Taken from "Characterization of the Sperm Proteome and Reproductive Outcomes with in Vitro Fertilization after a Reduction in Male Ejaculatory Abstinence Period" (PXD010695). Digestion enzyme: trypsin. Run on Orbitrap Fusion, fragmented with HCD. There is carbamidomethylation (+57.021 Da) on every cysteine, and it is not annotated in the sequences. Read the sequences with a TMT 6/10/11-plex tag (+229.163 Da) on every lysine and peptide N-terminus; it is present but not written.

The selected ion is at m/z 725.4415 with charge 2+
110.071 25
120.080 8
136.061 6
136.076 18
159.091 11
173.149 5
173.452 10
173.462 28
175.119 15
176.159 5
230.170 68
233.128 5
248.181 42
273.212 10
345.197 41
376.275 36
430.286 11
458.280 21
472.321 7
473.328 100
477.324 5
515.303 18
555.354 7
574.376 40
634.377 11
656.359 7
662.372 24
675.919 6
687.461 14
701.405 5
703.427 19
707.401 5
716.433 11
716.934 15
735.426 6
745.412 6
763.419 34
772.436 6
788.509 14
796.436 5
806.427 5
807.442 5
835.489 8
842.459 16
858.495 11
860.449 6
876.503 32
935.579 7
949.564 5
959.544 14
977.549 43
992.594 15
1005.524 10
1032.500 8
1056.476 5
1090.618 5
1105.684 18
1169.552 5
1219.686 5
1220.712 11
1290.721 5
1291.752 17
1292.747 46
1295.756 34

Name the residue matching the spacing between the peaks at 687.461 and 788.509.
Observed difference: 101.048. Matching residue: threonine (T). Residue mass: 101.048.

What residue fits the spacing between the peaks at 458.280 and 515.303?
Observed 57.023, residue mass 57.021, matched to glycine (G).

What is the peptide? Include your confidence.
DLGFTITPK 0.99

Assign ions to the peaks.
- 376.275: y1
- 473.328: y2
- 574.376: y3
- 687.461: y4
- 788.509: y5
- 935.579: y6
- 992.594: y7
- 1105.684: y8
- 345.197: b1
- 458.280: b2
- 515.303: b3
- 662.372: b4
- 763.419: b5
- 876.503: b6
- 977.549: b7
- 745.412: b5-H2O
- 858.495: b6-H2O
- 959.544: b7-H2O
- 430.286: a2
- 634.377: a4
- 735.426: a5
- 716.433: parent-H2O++
- 120.080: immonium F
- 230.170: tag ion
- 716.934: parent-H2O++ iso1